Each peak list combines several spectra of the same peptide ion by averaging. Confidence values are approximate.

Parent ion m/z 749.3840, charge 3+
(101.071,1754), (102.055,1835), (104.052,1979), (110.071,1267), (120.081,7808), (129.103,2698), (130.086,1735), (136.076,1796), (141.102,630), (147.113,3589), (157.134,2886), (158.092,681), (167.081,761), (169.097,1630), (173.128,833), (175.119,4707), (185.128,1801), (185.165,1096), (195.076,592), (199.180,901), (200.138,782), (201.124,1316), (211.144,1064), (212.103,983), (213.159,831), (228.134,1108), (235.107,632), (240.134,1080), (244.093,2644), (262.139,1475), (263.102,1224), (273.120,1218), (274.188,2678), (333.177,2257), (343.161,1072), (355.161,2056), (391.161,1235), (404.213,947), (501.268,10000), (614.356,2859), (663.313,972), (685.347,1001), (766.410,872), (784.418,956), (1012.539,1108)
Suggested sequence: ALGSQIDVVEMFDQVIPAADK, probability 0.99
Modified residues: none | Molecular formula: C99H160N24O33S | Calculated mass: 2245.1300 Da | Intensity explained: 79% | Species: Escherichia coli | Order not shown by the fragments: A1-L2, G3-D7, V9-E10, M11-V15
Peak labels: y1 at 147.113 | y2 at 262.139 | y3 at 333.177 | y4 at 404.213 | y5 at 501.268 | y6 at 614.356 | b2 at 185.128 | b7 at 685.347 | b8 at 784.418 | b10 at 1012.539 | y1-H2O at 129.103 | y1-NH3 at 130.086 | b8-H2O at 766.410 | a2 at 157.134 | internal PA-CO at 141.102 | internal PA at 169.097 | internal VI-CO at 185.165 | internal QV-CO at 200.138 | internal IP at 211.144 | internal VI at 213.159 | internal QV at 228.134 | internal FD-CO at 235.107 | internal PAA at 240.134 | internal DQ at 244.093 | internal FD at 263.102 | internal GSQ at 273.120 | internal DQV at 343.161 | internal PAAD at 355.161 | internal FDQ at 391.161 | immonium Q at 101.071 | immonium E at 102.055 | immonium M at 104.052 | immonium F at 120.081

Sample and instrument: Sample species: Escherichia coli. The spectra were recorded with HCD fragmentation.